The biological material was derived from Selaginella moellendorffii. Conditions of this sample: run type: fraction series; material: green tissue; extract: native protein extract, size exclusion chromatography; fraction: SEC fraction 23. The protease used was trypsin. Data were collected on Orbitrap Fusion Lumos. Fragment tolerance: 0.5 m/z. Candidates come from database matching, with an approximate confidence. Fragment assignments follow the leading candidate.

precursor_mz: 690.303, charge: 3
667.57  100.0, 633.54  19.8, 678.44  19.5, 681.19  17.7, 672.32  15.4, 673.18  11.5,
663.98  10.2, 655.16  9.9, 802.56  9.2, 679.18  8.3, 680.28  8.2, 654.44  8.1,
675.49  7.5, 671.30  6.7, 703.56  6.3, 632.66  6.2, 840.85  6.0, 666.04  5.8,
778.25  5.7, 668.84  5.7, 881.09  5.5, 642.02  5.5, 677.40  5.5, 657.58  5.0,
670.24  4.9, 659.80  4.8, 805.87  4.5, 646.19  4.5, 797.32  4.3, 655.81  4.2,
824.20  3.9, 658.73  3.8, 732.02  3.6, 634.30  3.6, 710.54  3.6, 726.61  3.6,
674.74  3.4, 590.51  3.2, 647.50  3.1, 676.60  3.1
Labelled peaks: 633.54: b14^2+
ID: ASEEEASSAASSASTAAQEER (confidence 0.60)
Observed mass: 2067.887 Da